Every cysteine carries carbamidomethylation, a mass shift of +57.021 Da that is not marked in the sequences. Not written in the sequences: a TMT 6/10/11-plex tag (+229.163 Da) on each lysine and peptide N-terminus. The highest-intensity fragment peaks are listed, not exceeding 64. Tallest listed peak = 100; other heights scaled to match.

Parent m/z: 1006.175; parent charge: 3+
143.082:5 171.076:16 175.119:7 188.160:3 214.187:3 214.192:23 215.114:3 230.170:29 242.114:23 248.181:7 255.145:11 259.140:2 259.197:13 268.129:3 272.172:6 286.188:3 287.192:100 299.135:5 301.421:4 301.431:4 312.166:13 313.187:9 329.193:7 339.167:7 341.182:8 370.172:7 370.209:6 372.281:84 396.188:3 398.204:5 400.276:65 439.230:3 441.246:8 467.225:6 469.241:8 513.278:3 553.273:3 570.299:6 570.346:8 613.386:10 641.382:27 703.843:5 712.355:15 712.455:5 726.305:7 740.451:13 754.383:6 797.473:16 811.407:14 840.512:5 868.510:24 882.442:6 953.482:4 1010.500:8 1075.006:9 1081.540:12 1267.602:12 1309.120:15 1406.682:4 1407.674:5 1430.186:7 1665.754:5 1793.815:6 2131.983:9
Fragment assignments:
- 175.119: y1
- 272.172: y2
- 329.193: y3
- 513.278: y5
- 570.299: y6
- 754.383: y8
- 811.407: y9
- 882.442: y10
- 953.482: y11
- 1010.500: y12
- 1081.540: y13
- 1267.602: y15
- 712.355: y16 2+
- 1075.006: y25 2+
- 287.192: b1
- 400.276: b2
- 570.346: b4
- 641.382: b5
- 740.451: b6
- 797.473: b7
- 868.510: b8
- 255.145: y2-NH3
- 312.166: y3-NH3
- 553.273: y6-NH3
- 1406.682: y16-NH3
- 703.843: y16-NH3 2+
- 1665.754: y19-NH3
- 1793.815: y21-NH3
- 2131.983: y25-NH3
- 259.197: a1
- 372.281: a2
- 613.386: a5
- 712.455: a6
- 840.512: a8
- 143.082: int(AA)
- 171.076: int(P[Oxidation]G)
- 242.114: int(P[Oxidation]GA)
- 268.129: int(P[Oxidation]GP)
- 299.135: int(GAP[Oxidation]G)
- 339.167: int(AP[Oxidation]GP)
- 341.182: int(P[Oxidation]GAV)
- 396.188: int(P[Oxidation]GPAG)
- 398.204: int(P[Oxidation]GAVG)
- 467.225: int(P[Oxidation]GPAGA)
- 469.241: int(P[Oxidation]GAVGA)
- 230.170: intact tag
- 1407.674: y16-NH3 13C
What it could be:
1) GIP[Oxidation]GAVGAP[Oxidation]GPAGASGDRGEAGAAGPSGP[Oxidation]AGPR - 70%
Precursor neutral mass: 3015.503 Da

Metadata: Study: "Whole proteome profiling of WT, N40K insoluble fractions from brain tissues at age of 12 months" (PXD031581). Sampled organism(s): Mus musculus. The sample: run type: fraction series; material: hippocampus; time: 12 months of age; extract: RIPA-insoluble fraction (8 M urea, 2% SDS); tmt mix: wild type and N40K transgenic; fraction: 35. For digestion, trypsin was used. Instrument = Q Exactive HF; fragmentation = HCD.